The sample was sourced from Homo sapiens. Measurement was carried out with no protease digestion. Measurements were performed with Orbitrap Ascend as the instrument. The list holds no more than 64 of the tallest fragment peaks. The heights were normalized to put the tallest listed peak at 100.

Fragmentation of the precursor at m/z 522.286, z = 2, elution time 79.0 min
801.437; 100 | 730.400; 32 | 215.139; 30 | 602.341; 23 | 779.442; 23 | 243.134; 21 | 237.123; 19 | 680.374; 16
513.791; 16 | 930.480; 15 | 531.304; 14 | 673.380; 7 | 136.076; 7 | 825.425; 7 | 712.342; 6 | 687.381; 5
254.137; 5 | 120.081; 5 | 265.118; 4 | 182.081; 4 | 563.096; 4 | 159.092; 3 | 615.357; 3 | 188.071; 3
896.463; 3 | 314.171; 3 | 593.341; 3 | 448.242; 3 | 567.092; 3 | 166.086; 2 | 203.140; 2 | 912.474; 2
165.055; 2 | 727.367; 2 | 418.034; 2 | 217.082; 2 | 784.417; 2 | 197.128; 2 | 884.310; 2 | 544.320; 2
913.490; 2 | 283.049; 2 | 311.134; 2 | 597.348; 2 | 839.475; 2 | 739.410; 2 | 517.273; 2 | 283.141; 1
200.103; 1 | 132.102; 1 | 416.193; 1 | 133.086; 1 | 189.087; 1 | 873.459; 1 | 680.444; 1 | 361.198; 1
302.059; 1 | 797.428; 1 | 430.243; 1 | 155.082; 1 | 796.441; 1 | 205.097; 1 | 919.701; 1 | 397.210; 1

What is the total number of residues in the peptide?
10 amino acid residues.

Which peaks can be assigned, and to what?
801.437,y8
730.400,y7
215.139,a2
602.341,y5
243.134,b2
930.480,y9
531.304,y4
673.380,y6
159.092,imm. W
314.171,b3
912.474,y9-H2O
784.417,y8-NH3
839.475,b9
200.103,int(AGA)
361.198,y2
205.097,y1

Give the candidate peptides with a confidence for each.
LEAGAAGLRW - high, 99%

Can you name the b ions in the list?
b2, b3 and b9.